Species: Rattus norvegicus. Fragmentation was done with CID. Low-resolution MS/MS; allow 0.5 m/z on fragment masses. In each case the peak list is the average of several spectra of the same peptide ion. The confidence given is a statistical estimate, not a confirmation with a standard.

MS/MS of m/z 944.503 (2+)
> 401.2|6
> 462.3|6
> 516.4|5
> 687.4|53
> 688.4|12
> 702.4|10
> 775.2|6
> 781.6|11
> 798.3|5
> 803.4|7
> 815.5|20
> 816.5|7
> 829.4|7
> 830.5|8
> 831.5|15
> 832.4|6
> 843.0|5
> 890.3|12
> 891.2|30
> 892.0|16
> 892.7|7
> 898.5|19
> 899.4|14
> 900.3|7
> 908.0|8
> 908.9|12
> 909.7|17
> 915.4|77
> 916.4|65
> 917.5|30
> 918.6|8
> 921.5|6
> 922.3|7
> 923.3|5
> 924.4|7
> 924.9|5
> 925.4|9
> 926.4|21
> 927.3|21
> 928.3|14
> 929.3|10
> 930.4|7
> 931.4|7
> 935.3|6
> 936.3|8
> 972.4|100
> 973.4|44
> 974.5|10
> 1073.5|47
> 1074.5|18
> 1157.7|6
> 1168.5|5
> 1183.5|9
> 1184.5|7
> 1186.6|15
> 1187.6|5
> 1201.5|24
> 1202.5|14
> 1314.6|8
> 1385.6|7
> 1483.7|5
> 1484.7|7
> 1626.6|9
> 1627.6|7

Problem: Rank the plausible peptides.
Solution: LIIYAQLTGPMPQAESR
Certainty: 99%

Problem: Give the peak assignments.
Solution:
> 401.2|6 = ?
> 462.3|6 = y4
> 516.4|5 = ?
> 687.4|53 = y6
> 688.4|12 = y6 M+1
> 702.4|10 = b6
> 775.2|6 = ?
> 781.6|11 = ?
> 798.3|5 = b7-NH3
> 803.4|7 = ?
> 815.5|20 = b7
> 816.5|7 = b7 M+1
> 829.4|7 = ?
> 830.5|8 = ?
> 831.5|15 = y15++
> 832.4|6 = ?
> 843.0|5 = ?
> 890.3|12 = ?
> 891.2|30 = ?
> 892.0|16 = ?
> 892.7|7 = ?
> 898.5|19 = b8-H2O
> 899.4|14 = b8-H2O M+1
> 900.3|7 = ?
> 908.0|8 = ?
> 908.9|12 = ?
> 909.7|17 = ?
> 915.4|77 = y8
> 916.4|65 = ?
> 917.5|30 = ?
> 918.6|8 = ?
> 921.5|6 = ?
> 922.3|7 = ?
> 923.3|5 = ?
> 924.4|7 = ?
> 924.9|5 = ?
> 925.4|9 = ?
> 926.4|21 = ?
> 927.3|21 = ?
> 928.3|14 = ?
> 929.3|10 = ?
> 930.4|7 = ?
> 931.4|7 = ?
> 935.3|6 = ?
> 936.3|8 = ?
> 972.4|100 = y9
> 973.4|44 = y9 M+1
> 974.5|10 = ?
> 1073.5|47 = y10
> 1074.5|18 = y10 M+1
> 1157.7|6 = ?
> 1168.5|5 = y11-H2O
> 1183.5|9 = ?
> 1184.5|7 = ?
> 1186.6|15 = y11
> 1187.6|5 = y11 M+1
> 1201.5|24 = b11
> 1202.5|14 = b11 M+1
> 1314.6|8 = y12
> 1385.6|7 = y13
> 1483.7|5 = ?
> 1484.7|7 = ?
> 1626.6|9 = ?
> 1627.6|7 = ?

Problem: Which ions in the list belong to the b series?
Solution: b6, b7 and b11.

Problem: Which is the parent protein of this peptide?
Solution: von Willebrand factor A domain-containing protein 5A (Vwa5a, Q75WE7), residues 497 to 513.